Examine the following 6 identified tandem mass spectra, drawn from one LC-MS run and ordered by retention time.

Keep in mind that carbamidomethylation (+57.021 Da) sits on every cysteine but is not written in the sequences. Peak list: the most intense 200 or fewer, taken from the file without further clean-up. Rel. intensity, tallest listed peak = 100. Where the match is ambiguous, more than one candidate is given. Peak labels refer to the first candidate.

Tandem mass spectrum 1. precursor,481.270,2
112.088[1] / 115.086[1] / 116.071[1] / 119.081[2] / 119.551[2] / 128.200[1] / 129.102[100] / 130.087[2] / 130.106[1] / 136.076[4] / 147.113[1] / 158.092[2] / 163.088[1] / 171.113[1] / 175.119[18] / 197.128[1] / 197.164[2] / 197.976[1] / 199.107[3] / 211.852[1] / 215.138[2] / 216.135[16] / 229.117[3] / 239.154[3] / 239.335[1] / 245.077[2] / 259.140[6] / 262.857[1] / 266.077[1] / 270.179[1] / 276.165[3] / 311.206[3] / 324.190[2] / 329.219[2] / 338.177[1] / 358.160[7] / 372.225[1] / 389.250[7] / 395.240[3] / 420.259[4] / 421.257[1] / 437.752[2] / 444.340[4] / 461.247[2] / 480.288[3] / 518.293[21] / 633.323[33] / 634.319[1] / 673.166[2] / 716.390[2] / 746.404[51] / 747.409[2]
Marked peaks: 175.12 y1; 276.17 y2; 389.25 y3; 518.29 y4; 633.32 y5; 746.40 y6; 437.75 y7++; 216.14 b2; 329.22 b3; 158.09 y1-NH3; 259.14 y2-NH3; 372.23 y3-NH3; 199.11 b2-NH3; 311.21 b3-H2O; 197.13 int IT-H2O; 215.14 int IT; 229.12 int ID; 245.08 int DE; 358.16 int IDE; 112.09 imm(R-NH3); 747.41 y6 isotope
Top hit: SKIDEITR [0.99]
Backbone bonds with an ion: 7 of 7; Order taken from the database: none

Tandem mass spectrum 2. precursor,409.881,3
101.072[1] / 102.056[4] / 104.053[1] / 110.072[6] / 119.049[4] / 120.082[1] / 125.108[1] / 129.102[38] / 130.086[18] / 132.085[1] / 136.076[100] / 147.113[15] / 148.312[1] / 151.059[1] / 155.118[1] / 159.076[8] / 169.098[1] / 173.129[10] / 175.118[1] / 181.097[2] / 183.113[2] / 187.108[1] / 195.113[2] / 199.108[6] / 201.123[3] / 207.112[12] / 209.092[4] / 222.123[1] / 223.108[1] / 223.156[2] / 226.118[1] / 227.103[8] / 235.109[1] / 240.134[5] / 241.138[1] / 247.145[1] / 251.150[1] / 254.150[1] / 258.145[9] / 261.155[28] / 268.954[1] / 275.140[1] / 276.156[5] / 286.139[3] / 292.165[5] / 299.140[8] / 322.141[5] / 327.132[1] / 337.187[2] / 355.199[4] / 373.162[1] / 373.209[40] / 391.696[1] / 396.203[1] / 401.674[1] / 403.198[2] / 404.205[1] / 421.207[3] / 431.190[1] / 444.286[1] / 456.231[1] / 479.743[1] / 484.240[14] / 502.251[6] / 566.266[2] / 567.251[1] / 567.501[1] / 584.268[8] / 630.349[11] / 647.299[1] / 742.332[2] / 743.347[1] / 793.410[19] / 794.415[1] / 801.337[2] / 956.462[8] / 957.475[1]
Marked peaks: 147.11 y1; 276.16 y2; 373.21 y3; 187.11 y3++; 502.25 y4; 630.35 y5; 793.41 y6; 201.12 b2; 129.10 y1-H2O; 130.09 y1-NH3; 258.15 y2-H2O; 355.20 y3-H2O; 484.24 y4-H2O; 183.11 b2-H2O; 254.15 b3-H2O; 173.13 a2; 159.08 int SA; 199.11 int EP-CO; 207.11 int AY-CO; 209.09 int EP-H2O; 227.10 int EP; 235.11 int AY; 292.17 int YK; 299.14 int YY-CO; 322.14 int SAY; 327.13 int YY; 403.20 int YKE-H2O; 421.21 int YKE; 584.27 int YYKE; 102.06 imm(E); 136.08 imm(Y); 404.21 int YKE-H2O isotope; 794.42 y6 isotope
Top hit: LSAYYKEPEK [0.99]
Backbone bonds with an ion: 7 of 9; Order taken from the database: L1-S2, A3-Y4

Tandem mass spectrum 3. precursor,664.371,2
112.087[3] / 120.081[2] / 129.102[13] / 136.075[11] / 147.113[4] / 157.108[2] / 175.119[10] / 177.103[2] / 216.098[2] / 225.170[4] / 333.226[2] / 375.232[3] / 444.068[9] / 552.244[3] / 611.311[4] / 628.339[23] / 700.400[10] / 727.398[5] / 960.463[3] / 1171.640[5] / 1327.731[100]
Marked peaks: 175.12 y1; 375.23 y3; 700.40 y6; 1171.64 y11; 628.34 b6; 727.40 b7; 157.11 y1-H2O; 611.31 b6-NH3; 1327.73 p; 112.09 imm(R-NH3)
Top hit: RIVSGDVPESLR [0.90]
Backbone bonds with an ion: 5 of 11; Order taken from the database: I2-D6, P8-E9, S10-L11

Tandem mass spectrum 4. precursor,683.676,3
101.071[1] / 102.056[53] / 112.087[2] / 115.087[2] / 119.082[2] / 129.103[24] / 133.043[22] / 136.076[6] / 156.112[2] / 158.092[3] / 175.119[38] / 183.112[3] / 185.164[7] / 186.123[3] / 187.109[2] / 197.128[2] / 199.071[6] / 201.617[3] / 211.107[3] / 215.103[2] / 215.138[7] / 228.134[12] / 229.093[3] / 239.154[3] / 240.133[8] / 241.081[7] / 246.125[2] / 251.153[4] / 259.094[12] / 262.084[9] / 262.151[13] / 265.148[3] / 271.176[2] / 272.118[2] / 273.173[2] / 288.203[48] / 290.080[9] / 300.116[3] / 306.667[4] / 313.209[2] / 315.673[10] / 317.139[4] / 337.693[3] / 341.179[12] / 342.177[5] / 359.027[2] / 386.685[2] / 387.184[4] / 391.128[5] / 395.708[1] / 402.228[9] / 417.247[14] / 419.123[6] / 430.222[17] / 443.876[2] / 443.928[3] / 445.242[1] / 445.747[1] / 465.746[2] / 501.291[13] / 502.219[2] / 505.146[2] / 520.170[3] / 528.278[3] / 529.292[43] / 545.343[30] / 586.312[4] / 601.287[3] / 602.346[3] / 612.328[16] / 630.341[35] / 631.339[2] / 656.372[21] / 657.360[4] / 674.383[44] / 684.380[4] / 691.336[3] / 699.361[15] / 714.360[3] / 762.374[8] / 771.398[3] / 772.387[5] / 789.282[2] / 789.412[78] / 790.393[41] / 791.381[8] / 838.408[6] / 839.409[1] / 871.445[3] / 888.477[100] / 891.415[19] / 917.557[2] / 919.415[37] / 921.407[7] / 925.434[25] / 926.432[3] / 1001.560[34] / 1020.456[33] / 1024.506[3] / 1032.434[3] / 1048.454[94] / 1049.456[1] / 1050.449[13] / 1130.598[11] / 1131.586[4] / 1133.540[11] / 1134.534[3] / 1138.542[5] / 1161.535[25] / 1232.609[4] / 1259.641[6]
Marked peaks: 175.12 y1; 288.20 y2; 417.25 y3; 545.34 y4; 273.17 y4++; 674.38 y5; 337.69 y5++; 789.41 y6; 888.48 y7; 1001.56 y8; 501.29 y8++; 1130.60 y9; 1259.64 y10; 317.14 b2; 430.22 b3; 529.29 b4; 265.15 b4++; 630.34 b5; 315.67 b5++; 919.42 b7; 1048.45 b8; 1161.54 b9; 158.09 y1-NH3; 271.18 y2-NH3; 656.37 y5-H2O; 657.36 y5-NH3; 771.40 y6-H2O; 772.39 y6-NH3; 871.45 y7-NH3; 300.12 b2-NH3; 612.33 b5-H2O; 306.67 b5-H2O++; 386.69 b6-H2O++; 402.23 a3; 602.35 a5; 891.42 a7; 1020.46 a8; 1133.54 a9; 187.11 int VD-CO; 215.10 int VD; 241.08 int EE-H2O; 259.09 int EE; 262.08 int TC; 290.08 int CE; 391.13 int TCE; 419.12 int CEE; 520.17 int TCEE; 102.06 imm(E); 112.09 imm(R-NH3); 133.04 imm(C(cam)); 631.34 b5 isotope; 1049.46 b8 isotope; 1134.53 a9 isotope
Top hit: RCIVTCEELVDEKEIR [0.99]
Backbone bonds with an ion: 14 of 15; Order taken from the database: R1-C2
Looks chimeric with: INNVSFSVQDSR (2+), giving 228.13 b2; 262.15 y2; 342.18 b3; 528.28 b5; 691.34 y6; 762.37 b7; 838.41 y7; 925.43 y8; 1024.51 y9; 1138.54 y10

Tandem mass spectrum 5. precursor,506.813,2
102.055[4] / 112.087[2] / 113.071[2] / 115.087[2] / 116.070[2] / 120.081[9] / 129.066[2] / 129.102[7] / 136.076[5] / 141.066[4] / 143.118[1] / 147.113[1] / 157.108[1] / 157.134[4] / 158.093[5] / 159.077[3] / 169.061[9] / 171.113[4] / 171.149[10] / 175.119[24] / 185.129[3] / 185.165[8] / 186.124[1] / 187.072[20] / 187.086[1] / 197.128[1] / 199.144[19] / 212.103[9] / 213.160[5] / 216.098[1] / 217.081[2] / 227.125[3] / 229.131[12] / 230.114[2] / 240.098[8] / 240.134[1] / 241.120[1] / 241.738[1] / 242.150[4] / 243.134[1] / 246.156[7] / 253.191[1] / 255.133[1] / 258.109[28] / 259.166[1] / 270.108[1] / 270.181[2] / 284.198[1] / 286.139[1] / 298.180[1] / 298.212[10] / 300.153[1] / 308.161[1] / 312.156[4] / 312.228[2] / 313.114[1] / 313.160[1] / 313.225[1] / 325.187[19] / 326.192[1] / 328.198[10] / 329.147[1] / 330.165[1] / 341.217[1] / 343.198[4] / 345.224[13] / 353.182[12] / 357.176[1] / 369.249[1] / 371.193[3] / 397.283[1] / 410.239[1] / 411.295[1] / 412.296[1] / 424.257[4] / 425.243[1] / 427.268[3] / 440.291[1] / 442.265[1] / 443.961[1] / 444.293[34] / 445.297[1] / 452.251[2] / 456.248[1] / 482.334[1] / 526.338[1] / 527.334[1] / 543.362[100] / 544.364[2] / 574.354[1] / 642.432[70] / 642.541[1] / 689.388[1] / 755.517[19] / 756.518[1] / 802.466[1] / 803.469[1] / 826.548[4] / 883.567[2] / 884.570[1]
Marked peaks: 175.12 y1; 246.16 y2; 345.22 y3; 444.29 y4; 543.36 y5; 642.43 y6; 755.52 y7; 826.55 y8; 883.57 y9; 187.07 b2; 258.11 b3; 371.19 b4; 157.11 y1-H2O; 158.09 y1-NH3; 229.13 y2-NH3; 328.20 y3-NH3; 427.27 y4-NH3; 526.34 y5-NH3; 169.06 b2-H2O; 240.10 b3-H2O; 353.18 b4-H2O; 452.25 b5-H2O; 102.06 a1; 159.08 a2; 230.11 a3; 343.20 a4; 129.07 int GA; 143.12 int VA-CO; 157.13 int AL-CO; 171.11 int VA; 171.15 int VV-CO; 185.13 int AL; 185.17 int LV-CO; 199.14 int VV; 213.16 int LV; 242.15 int GAL; 270.18 int VVA; 284.20 int ALV; 298.21 int VVV; 312.23 int LVV; 341.22 int GALV; 369.25 int VVVA; 397.28 int VVVV; 411.30 int LVVV; 112.09 imm(R-NH3); 412.30 int LVVV isotope; 445.30 y4 isotope; 544.36 y5 isotope; 756.52 y7 isotope; 884.57 y9 isotope
Top hit: EGALVVVVAR [0.99]
Backbone bonds with an ion: 9 of 9; Order taken from the database: none

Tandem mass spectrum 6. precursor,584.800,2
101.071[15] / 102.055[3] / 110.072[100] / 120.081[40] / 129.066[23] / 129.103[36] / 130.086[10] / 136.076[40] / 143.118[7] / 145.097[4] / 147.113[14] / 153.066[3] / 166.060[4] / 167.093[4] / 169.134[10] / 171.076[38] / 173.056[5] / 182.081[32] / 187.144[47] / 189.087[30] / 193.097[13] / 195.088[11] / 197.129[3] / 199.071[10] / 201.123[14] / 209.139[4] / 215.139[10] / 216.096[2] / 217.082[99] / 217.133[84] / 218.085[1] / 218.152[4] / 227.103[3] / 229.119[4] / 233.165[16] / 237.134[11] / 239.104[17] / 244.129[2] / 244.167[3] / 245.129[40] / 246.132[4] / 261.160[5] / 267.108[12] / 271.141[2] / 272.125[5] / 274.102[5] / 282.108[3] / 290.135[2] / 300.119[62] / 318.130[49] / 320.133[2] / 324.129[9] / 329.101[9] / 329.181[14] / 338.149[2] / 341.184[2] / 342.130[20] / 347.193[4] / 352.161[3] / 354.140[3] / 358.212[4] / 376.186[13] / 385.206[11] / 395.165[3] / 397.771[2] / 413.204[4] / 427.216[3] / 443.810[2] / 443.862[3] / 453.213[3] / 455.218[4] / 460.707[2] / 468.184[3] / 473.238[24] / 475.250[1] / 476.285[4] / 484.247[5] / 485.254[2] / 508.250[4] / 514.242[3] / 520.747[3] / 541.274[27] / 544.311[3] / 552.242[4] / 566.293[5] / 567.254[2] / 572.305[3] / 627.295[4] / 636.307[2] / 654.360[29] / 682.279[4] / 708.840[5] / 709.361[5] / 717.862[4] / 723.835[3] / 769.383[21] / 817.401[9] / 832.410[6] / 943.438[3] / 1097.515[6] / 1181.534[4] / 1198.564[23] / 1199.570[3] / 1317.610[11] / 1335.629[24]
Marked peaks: 182.08 y1; 239.10 y2; 476.29 b4; 817.40 b7; 102.06 imm(E); 120.08 imm(F); 136.08 imm(Y)
Top hit: KVTFPEDLGY [0.90]
Backbone bonds with an ion: 4 of 9; Order taken from the database: K1-F4, P5-D7
Looks chimeric with: TDTIPFIDVHTDNVDIGHEAK (4+), giving 147.11 y1; 217.08 b2; 318.13 b3; 347.19 y3; 541.27 y5; 654.36 y6; 769.38 y7; 1097.52 y10; 1198.56 y11; 1335.63 y12

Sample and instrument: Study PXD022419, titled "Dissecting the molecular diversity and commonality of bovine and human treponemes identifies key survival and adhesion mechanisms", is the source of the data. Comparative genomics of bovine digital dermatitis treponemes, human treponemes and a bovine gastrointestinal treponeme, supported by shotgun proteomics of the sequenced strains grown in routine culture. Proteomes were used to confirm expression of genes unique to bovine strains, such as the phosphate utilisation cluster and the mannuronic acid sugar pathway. Sample details: material: cell pellet. The digest was prepared with trypsin. Acquisition instrument: Q Exactive.